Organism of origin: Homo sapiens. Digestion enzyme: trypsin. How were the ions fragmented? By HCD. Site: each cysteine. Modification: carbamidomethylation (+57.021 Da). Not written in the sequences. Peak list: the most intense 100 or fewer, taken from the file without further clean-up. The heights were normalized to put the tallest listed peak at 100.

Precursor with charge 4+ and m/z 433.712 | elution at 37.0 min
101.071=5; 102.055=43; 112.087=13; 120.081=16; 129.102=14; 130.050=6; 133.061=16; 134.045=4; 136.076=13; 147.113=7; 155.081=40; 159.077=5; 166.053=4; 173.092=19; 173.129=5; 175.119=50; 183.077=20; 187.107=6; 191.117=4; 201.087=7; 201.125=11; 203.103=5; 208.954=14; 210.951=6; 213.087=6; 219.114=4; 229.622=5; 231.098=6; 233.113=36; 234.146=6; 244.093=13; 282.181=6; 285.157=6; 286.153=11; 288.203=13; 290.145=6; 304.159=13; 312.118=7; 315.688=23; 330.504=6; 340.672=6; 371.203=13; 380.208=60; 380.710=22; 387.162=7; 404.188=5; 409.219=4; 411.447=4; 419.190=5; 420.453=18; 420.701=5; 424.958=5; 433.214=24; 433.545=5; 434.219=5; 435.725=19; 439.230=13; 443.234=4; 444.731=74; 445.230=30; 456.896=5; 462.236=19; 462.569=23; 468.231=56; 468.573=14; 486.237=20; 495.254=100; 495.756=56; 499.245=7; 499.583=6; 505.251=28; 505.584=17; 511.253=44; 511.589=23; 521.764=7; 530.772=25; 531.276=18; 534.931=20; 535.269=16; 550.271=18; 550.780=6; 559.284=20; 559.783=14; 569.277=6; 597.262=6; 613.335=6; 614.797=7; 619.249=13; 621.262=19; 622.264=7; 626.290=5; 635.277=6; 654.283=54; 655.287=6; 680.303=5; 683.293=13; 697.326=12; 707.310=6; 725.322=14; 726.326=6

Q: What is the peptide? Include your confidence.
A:
1) EAEREGATEEAVRER 99%

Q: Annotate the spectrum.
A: 102.055 (a1) | 112.087 (R-NH3 immonium) | 173.092 (a2) | 175.119 (y1) | 183.077 (b2-H2O) | 201.087 (b2) | 203.103 (int. TE-CO) | 213.087 (int. TE-H2O) | 231.098 (int. TE) | 286.153 (y2-H2O) | 304.159 (y2) | 312.118 (b3-H2O) | 315.688 (y5²⁺) | 330.504 (y8³⁺) | 371.203 (y6-H2O²⁺) | 380.208 (y6²⁺) | 380.710 (y6²⁺ M+1) | 435.725 (y7-H2O²⁺) | 443.234 (y3-NH3) | 444.731 (y7²⁺) | 445.230 (y7²⁺ M+1) | 486.237 (b4) | 495.254 (y8²⁺) | 495.756 (y8²⁺ M+1) | 511.253 (y13³⁺) | 511.589 (y13³⁺ M+1) | 521.764 (y9-H2O²⁺) | 530.772 (y9²⁺) | 531.276 (y9²⁺ M+1) | 534.931 (y14³⁺) | 535.269 (y14³⁺ M+1) | 550.271 (y10-H2O²⁺) | 559.284 (y10²⁺) | 559.783 (y10²⁺ M+1) | 597.262 (b5-H2O) | 613.335 (y5-NH3) | 614.797 (y11-H2O²⁺) | 654.283 (b6-H2O) | 655.287 (b6-H2O M+1) | 725.322 (b7-H2O) | 726.326 (b7-H2O M+1)

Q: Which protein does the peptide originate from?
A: Methylthioribose-1-phosphate isomerase (MRI1, Q9BV20), residues 110 to 124.

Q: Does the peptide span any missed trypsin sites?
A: 2, after R4 and R13.

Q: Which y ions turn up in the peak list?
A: y1, y2, y5, y6, y7, y8, y9, y10, y13 and y14.